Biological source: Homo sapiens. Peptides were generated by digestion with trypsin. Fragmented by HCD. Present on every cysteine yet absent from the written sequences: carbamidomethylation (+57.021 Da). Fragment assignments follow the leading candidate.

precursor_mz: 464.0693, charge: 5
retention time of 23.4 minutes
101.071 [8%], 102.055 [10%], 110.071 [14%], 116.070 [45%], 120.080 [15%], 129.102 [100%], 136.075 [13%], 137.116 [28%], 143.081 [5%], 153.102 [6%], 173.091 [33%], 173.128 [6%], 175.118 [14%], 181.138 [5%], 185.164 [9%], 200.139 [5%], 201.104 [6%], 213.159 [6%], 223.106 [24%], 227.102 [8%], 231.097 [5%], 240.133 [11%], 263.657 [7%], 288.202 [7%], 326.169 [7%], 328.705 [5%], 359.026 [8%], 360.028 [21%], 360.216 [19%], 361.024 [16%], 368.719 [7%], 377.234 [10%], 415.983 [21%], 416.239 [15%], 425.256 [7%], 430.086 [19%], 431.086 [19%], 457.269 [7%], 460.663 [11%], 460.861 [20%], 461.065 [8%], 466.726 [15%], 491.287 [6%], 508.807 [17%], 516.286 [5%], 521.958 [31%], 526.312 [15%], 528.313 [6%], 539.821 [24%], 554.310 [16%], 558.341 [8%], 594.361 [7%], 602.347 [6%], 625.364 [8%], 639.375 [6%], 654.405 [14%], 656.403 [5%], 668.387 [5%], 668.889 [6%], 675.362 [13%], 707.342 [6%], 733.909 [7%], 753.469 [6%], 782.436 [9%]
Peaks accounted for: y(1) at 175.118, y(2) at 288.202, y(3) at 425.256, y(4) at 526.312, y(4)²⁺ at 263.657, y(5) at 654.405, y(9)²⁺ at 539.821, y(9)³⁺ at 360.216, y(12)²⁺ at 733.909, y(14)³⁺ at 554.310, b(2) at 200.139, b(6) at 656.403, b(6)²⁺ at 328.705, b(7) at 753.469, b(7)²⁺ at 377.234, b(9)²⁺ at 491.287, b(12)²⁺ at 668.387, b(14)²⁺ at 782.436, b(14)³⁺ at 521.958, b(6)-NH3 at 639.375, b(7)-NH3²⁺ at 368.719, p-NH3⁵⁺ at 460.663, int PEV at 326.169, imm(E) at 102.055, imm(H) at 110.071, p-NH3⁵⁺ M+1 at 460.861, p-NH3⁵⁺ M+2 at 461.065, b(12)²⁺ M+1 at 668.889
Candidate: KAKKEAPPMEKPEVVKTHLR, very strong, 99%
Precursor error: -2.0 ppm | Share of listed intensity explained: 36% | Source protein: Small ribosomal subunit protein uS19 (RPS15, P62841) | Location: 62-81 | Organism: Homo sapiens | Precursor neutral mass: 2315.310 Da | Order not fixed by the main ion series: K1-A2, K3-A6, E10-K11, E13-V14